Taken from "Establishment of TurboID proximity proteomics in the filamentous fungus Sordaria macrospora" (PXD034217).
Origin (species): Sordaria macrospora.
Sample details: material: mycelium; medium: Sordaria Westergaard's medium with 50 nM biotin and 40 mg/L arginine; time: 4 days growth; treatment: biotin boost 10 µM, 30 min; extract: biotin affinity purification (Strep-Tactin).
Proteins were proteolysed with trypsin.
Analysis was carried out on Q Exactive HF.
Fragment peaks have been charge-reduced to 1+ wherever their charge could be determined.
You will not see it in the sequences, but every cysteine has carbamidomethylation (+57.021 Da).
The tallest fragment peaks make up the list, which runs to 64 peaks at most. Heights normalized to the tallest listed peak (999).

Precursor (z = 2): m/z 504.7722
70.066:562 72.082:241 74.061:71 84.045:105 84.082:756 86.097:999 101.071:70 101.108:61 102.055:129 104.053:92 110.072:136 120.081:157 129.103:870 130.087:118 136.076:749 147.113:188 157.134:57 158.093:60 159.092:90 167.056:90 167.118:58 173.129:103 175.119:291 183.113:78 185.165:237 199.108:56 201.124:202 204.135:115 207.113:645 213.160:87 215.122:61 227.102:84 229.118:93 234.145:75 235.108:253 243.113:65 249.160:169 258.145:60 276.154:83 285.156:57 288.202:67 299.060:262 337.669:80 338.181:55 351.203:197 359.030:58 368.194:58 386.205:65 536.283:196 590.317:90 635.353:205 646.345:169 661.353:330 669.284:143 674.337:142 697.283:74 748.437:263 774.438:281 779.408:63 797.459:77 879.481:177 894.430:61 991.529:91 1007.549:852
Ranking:
1. AYIANSIEK (0.99)
Modifications: none | Chemical formula: C45H73N11O15 | Calculated monoisotopic mass: 1007.5288 Da | Precursor error: +1.1 ppm | Intensity explained: 46% | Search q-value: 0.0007 | Protein match: Sulfite reductase [NADPH] subunit beta (SMACR_07163, A0A8S8ZTY8) | Order taken from the database: A1-Y2, N5-I7
Explained peaks: 84.045 immonium E-H2O, 84.082 immonium K-NH3, 86.097 immonium L/I, 101.108 immonium K, 102.055 immonium E, 129.103 y1-H2O, 130.087 y1-NH3, 136.076 immonium Y, 147.113 y1, 207.113 a2, 235.108 b2, 258.145 y2-H2O, 276.154 y2, 386.205 internal-IANS, 590.317 y5, 661.353 y6, 774.438 y7